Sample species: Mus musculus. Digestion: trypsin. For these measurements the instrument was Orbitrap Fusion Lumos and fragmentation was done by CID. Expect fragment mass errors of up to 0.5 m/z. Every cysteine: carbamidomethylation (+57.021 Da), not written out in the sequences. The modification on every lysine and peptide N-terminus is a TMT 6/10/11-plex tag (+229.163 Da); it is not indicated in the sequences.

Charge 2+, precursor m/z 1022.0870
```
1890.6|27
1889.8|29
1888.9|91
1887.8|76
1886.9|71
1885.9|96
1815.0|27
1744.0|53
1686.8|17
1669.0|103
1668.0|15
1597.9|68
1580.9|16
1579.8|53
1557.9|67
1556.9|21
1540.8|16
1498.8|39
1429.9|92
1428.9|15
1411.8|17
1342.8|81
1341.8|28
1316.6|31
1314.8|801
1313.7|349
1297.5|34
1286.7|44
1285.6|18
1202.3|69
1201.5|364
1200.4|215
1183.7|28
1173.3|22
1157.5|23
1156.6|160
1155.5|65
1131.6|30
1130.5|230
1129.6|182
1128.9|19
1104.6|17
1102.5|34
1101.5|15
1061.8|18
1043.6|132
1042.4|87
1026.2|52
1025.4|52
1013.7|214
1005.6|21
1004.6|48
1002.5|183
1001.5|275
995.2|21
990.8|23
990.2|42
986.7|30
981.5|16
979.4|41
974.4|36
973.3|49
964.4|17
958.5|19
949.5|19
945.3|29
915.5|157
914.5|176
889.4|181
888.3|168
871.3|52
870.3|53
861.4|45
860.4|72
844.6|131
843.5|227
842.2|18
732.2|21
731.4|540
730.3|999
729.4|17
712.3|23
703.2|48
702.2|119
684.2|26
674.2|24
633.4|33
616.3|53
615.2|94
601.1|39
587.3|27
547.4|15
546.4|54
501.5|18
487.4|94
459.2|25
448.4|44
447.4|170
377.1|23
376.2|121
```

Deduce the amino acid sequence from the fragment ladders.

The precursor at m/z 1022.0870 with charge 2+ has a neutral mass of 2042.159 Da.

Starting from water plus a proton (19.018), the y series reads from the C-terminus:
y1 376.2: +357.2 = K(+229.16)
y2 447.4: +71.2 = A
y3 546.4: +99.0 = V
y4 633.4: +87.0 = S
y5 730.3: +96.9 = P
y6 843.5: +113.2 = L/I
y7 914.5: +71.0 = A
y8 1042.4: +127.9 = Q
y9 1155.5: +113.1 = L/I
y10 1341.8: +186.3 = W
y12 1556.9: +215.1 = a gap that may be N + T, or Q + S (this step gives no order)
Last y ion to MH+: 486.3 = a gap that may be A + W, or C(+57.02) + P, or E + Q, or R + T, after taking off the terminal +229.16 (this step gives no order)

b series | from N-terminus | start H+ (1.007):
b? 487.4: +486.4 = a gap that may be A + W, or C(+57.02) + P, or E + Q, or R + T, after taking off the terminal +229.16 (this step gives no order)
b? 615.2: +127.8 = Q
b? 702.2: +87.0 = S
b? 888.3: +186.1 = W
b? 1001.5: +113.2 = L/I
b? 1129.6: +128.1 = Q
b? 1200.4: +70.8 = A
b? 1313.7: +113.3 = L/I

That gives {486.4}QSWLQALPSVAK; these steps do not settle the rest. Mass does not tell L from I, so L stands for either.

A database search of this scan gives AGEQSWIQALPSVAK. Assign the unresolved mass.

486.4 Da is [+229.1629]-AGE, whose residues add up to 486.264.
Whole peptide: calculated 2042.157 Da, measured 2042.159.

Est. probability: 0.99
Matched peaks: y1 (376.2); y1 isotope (377.1); y2 (447.4); y2 isotope (448.4); a3 (459.2); b3 (487.4); y3 (546.4); y3 isotope (547.4); a4 (587.3); b4 (615.2); y4 (633.4); a5 (674.2); b5-H2O (684.2); b5 (702.2); b5 isotope (703.2); y5-H2O (712.3); y5 (730.3); y5 isotope (731.4); y6 (843.5); y6 isotope (844.6); a6 (860.4); b6-H2O (870.3); b6 (888.3); y7 (914.5); b7 (1001.5); b7 isotope (1002.5); y8 (1042.4); b8 (1129.6); y9 (1155.5); b9 (1200.4); b10 (1313.7); y10 (1341.8); y12 (1556.9); b13-NH3 (1579.8); b13-NH3 isotope (1580.9)